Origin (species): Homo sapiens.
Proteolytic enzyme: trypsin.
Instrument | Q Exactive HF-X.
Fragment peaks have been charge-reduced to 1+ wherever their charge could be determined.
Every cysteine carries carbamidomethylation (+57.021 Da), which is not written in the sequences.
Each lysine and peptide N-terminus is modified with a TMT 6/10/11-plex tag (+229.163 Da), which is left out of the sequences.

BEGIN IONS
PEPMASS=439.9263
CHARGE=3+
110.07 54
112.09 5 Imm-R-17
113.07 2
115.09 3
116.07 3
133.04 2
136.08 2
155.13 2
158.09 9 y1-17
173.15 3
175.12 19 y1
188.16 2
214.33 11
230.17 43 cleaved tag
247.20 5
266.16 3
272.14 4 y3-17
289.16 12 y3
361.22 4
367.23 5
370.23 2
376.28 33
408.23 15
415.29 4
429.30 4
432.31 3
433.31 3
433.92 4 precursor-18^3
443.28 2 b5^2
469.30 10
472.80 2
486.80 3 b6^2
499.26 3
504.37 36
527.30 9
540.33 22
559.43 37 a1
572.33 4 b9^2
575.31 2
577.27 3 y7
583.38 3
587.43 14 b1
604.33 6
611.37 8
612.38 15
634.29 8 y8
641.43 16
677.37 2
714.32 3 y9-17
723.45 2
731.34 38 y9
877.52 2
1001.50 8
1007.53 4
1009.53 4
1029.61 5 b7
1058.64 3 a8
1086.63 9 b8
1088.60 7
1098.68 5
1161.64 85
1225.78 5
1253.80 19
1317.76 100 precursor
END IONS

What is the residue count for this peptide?
Residues: 10.

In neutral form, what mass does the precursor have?
Using (m/z − 1.00728) × 3, the mass is 1316.757 Da.

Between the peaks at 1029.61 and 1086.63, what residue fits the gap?
Gap of 57.02 observed, consistent with residue mass 57.02 for glycine (G).

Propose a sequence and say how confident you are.
KPGGSSGGGR 99%

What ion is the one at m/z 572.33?
The peak at m/z 572.33 is the ion b9^2, which here means the first 9 residues (KPGGSSGGG), charge 2+.